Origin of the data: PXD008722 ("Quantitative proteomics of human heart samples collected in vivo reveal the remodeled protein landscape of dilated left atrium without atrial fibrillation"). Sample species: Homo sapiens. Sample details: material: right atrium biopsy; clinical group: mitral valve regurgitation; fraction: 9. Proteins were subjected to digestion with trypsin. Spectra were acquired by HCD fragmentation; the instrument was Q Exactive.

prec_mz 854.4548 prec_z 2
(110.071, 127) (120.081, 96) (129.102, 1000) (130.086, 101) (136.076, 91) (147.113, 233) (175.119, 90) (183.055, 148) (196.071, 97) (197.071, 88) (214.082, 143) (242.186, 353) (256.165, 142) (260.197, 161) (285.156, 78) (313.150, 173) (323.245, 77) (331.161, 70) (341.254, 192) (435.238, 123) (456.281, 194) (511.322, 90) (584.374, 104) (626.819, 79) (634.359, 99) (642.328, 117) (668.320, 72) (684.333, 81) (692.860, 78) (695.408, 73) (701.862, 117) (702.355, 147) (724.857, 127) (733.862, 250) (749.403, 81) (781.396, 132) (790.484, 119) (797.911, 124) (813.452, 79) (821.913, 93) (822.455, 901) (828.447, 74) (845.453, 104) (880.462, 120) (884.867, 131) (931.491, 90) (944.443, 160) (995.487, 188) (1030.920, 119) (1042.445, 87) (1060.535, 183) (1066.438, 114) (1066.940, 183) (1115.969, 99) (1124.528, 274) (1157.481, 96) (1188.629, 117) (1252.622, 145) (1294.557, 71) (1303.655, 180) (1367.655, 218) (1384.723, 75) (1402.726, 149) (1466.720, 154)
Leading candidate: LKVDKEDVM(ox)TC(cam)LIK
Estimated probability: 0.99
Lower-ranked matches: none
Molecular formula: C73H130N18O24S2
Error: +0.2 ppm
Bond coverage: 12 of 13
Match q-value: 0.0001
Order not shown by the fragments: T10-C11
Labelled peaks:
(110.071, 127)[?] (120.081, 96)[?] (129.102, 1000)[y1-H2O+] (130.086, 101)[y1-NH3+] (136.076, 91)[?] (147.113, 233)[y1+] (175.119, 90)[?] (183.055, 148)[?] (196.071, 97)[?] (197.071, 88)[?] (214.082, 143)[?] (242.186, 353)[b2+] (256.165, 142)[?] (260.197, 161)[y2+] (285.156, 78)[?] (313.150, 173)[?] (323.245, 77)[b3-H2O+] (331.161, 70)[?] (341.254, 192)[b3+] (435.238, 123)[?] (456.281, 194)[b4+] (511.322, 90)[?] (584.374, 104)[b5+] (626.819, 79)[y10++] (634.359, 99)[y5+] (642.328, 117)[?] (668.320, 72)[b11++] (684.333, 81)[y11++] (692.860, 78)[?] (695.408, 73)[b6-H2O+] (701.862, 117)[y12-CH4SO++] (702.355, 147)[?] (724.857, 127)[b12++] (733.862, 250)[y12++] (749.403, 81)[?] (781.396, 132)[y6+] (790.484, 119)[?] (797.911, 124)[y13++] (813.452, 79)[?] (821.913, 93)[?] (822.455, 901)[prec-CH4SO++] (828.447, 74)[b7+] (845.453, 104)[prec-H2O++] (880.462, 120)[y7+] (884.867, 131)[?] (931.491, 90)[y8-CH4SO+] (944.443, 160)[?] (995.487, 188)[y8+] (1030.920, 119)[?] (1042.445, 87)[?] (1060.535, 183)[y9-CH4SO+] (1066.438, 114)[?] (1066.940, 183)[?] (1115.969, 99)[?] (1124.528, 274)[y9+] (1157.481, 96)[?] (1188.629, 117)[y10-CH4SO+] (1252.622, 145)[y10+] (1294.557, 71)[?] (1303.655, 180)[y11-CH4SO+] (1367.655, 218)[y11+] (1384.723, 75)[?] (1402.726, 149)[y12-CH4SO+] (1466.720, 154)[y12+]